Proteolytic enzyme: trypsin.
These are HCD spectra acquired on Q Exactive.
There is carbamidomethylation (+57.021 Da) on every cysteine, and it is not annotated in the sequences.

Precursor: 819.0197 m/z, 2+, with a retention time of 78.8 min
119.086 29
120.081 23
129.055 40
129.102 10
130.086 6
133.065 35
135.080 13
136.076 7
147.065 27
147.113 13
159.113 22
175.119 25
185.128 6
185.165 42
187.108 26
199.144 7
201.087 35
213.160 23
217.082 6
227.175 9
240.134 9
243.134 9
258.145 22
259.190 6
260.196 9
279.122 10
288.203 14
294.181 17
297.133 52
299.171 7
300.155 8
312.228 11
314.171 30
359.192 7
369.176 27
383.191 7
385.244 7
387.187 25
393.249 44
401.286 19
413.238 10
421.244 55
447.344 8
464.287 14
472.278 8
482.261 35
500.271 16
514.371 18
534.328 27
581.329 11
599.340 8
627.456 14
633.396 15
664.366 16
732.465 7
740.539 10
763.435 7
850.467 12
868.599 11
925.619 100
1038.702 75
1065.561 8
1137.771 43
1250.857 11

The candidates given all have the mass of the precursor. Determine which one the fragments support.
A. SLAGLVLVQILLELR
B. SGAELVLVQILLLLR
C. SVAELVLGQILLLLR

SVAELVLGQILLLLR, labeled C.

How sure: confident
What each peak is:
y8+	925.62
y9+	1038.70
y10+	1137.77
int. LV-CO	185.17
b5-H2O+	482.26
int. AE	201.09
int. AEL	314.17
b4-H2O+	369.18
b2+	187.11
b4+	387.19
y1+	175.12
int. LV	213.16
a2+	159.11
b3+	258.15
y3+	401.29
y4+	514.37
b5+	500.27
y2+	288.20
y5+	627.46
y7+	868.60
b6-H2O+	581.33
y11+	1250.86
int. VAEL	413.24
y6+	740.54
int. EL	243.13
int. IL	227.18
b3-H2O+	240.13
int. VAE	300.16
b6+	599.34
a5+	472.28
int. LGQ	299.17
a4+	359.19